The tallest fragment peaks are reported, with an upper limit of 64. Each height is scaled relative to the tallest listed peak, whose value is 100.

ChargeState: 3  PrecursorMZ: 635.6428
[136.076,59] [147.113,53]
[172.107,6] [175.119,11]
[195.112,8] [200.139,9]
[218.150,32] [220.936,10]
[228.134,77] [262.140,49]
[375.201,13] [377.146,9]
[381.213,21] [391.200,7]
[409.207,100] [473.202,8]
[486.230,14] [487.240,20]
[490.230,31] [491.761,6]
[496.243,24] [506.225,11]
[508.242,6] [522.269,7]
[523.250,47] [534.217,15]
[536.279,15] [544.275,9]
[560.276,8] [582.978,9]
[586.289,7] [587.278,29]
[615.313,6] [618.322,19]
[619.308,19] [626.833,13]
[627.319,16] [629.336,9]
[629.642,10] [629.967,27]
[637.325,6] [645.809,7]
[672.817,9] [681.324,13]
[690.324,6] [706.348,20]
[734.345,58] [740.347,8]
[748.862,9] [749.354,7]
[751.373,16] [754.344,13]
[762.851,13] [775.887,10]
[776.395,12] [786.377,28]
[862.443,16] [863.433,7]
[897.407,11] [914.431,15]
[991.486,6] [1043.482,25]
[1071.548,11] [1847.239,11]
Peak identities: 147.113 y1 +K, 218.150 y2 +A, 381.213 y3 +Y, 544.275 y4 +Y, 615.313 y5 +A, 786.377 y7 +GN, 914.431 y8 +Q, 1043.482 y9 +E, 586.289 y10^2+ +K, 486.230 b4, 587.278 b5 +T, 734.345 b6 +F, 862.443 b7 +K, 991.486 b8 +E, 496.243 b8^2+, 560.276 b9^2+ +Q, 645.809 b11^2+ +GN, 681.324 b12^2+ +A, 762.851 b13^2+ +Y, 200.139 y2-H2O, 897.407 y8-NH3, 487.240 b8-H2O^2+, 672.817 b12-NH3^2+, 754.344 b13-NH3^2+, 706.348 a6, 629.642 prec-H2O^3+, 629.967 prec-NH3^3+, 136.076 immonium Y
Leading candidate: REAETFKEQGNAYYAK
How sure: 99%
Matched intensity: 47%
Bond coverage: 11 of 15
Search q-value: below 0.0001
Source protein: DnaJ homolog subfamily C member 7 (DNAJC7, Q99615)
Measured neutral mass: 1903.907 Da
Residues the ladder does not order: R1-E4, G10-N11

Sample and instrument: Sample: Homo sapiens. Sample details: strain: HEK293; material: cell lysate; extract: GFP-Trap affinity pull-down. The proteins were cleaved with trypsin. Instrument and fragmentation method: Q Exactive HF-X, HCD.